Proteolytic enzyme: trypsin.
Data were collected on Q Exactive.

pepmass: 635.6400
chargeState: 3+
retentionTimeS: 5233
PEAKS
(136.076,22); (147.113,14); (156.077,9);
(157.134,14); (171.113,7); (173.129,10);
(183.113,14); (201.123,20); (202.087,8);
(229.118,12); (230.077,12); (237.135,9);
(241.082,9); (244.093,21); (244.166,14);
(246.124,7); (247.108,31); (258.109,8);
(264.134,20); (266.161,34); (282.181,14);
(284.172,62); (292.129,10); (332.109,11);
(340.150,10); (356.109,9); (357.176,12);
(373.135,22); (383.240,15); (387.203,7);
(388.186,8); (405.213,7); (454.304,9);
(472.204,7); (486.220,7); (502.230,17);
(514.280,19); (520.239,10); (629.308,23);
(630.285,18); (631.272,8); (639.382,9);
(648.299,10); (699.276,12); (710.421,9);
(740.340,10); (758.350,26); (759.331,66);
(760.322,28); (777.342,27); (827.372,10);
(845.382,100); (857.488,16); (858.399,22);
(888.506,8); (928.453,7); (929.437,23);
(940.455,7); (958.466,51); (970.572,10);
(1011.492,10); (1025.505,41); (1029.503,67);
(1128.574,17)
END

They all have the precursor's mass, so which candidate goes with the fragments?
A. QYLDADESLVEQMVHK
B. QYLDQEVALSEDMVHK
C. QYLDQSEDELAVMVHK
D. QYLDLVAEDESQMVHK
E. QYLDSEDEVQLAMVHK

Answer: B
b and y ions matched: 7 for A, 15 for B, 9 for C, 8 for D and 7 for E.

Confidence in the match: very high
Peak labels:
* 147.113 = y1 +K
* 284.172 = y2 +H
* 383.240 = y3 +V
* 514.280 = y4 +M
* 629.308 = y5 +D
* 758.350 = y6 +E
* 845.382 = y7 +S
* 958.466 = y8 +L
* 1029.503 = y9 +A
* 1128.574 = y10 +V
* 292.129 = b2 +QY
* 405.213 = b3 +L
* 520.239 = b4 +D
* 648.299 = b5 +Q
* 777.342 = b6 +E
* 266.161 = y2-H2O
* 740.340 = y6-H2O
* 827.372 = y7-H2O
* 940.455 = y8-H2O
* 1011.492 = y9-H2O
* 387.203 = b3-H2O
* 388.186 = b3-NH3
* 502.230 = b4-H2O
* 630.285 = b5-H2O
* 631.272 = b5-NH3
* 759.331 = b6-H2O
* 760.322 = b6-NH3
* 858.399 = b7-H2O
* 929.437 = b8-H2O
* 264.134 = a2
* 171.113 = int VA
* 173.129 = int LS-CO
* 183.113 = int LS-H2O
* 201.123 = int LS
* 229.118 = int LD
* 237.135 = int VH
* 244.093 = int DQ
* 258.109 = int QE
* 332.109 = int SED
* 357.176 = int LDQ
* 373.135 = int DQE
* 472.204 = int DQEV
* 486.220 = int LDQE
* 136.076 = immonium Y